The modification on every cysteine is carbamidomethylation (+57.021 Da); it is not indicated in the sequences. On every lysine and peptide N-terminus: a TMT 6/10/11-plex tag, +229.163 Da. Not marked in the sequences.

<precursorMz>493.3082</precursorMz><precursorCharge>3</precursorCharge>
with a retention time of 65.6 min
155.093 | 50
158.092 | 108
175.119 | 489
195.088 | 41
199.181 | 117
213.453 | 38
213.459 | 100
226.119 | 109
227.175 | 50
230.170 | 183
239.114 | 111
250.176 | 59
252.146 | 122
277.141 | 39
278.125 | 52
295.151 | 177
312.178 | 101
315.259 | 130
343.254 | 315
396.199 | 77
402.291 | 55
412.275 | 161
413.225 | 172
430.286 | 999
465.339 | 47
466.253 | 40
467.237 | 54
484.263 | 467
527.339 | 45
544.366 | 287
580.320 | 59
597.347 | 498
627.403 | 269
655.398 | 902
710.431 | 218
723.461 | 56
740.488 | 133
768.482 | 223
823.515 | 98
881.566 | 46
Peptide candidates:
#1 ISPQLLLATHR - 0.99
Monoisotopic mass: 1476.8979 Da
Error: +3.3 ppm
Intensity explained: 88%
Cleavages seen: 10 of 10
Source protein: Metal transporter CNNM1 (Cnnm1, Q0GA42)
Location: 605-615
Protein's organism: Mus musculus
Observed mass: 1476.903 Da
Assigned peaks: 158.092 = y1-NH3 | 175.119 = y1 | 199.181 = int. LL-CO | 226.119 = int. PQ | 227.175 = int. LL | 230.170 = whole tag | 239.114 = int. TH | 295.151 = y2-NH3 | 312.178 = y2 | 315.259 = a1 | 343.254 = b1 | 396.199 = y3-NH3 | 402.291 = a2 | 412.275 = b2-H2O | 413.225 = y3 | 430.286 = b2 | 466.253 = y4-H2O | 467.237 = y4-NH3 | 484.263 = y4 | 527.339 = b3 | 580.320 = y5-NH3 | 597.347 = y5 | 627.403 = a4 | 655.398 = b4 | 710.431 = y6 | 740.488 = a5 | 768.482 = b5 | 823.515 = y7 | 881.566 = b6

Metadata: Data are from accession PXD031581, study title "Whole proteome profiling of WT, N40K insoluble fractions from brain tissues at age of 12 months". The specimen is from Mus musculus. Recorded for this sample: run type: fraction series; material: hippocampus; time: 12 months of age; extract: RIPA-insoluble fraction (8 M urea, 2% SDS); tmt mix: wild type and N40K transgenic; fraction: 32. The digestion used trypsin. Run on Q Exactive HF, fragmented with HCD.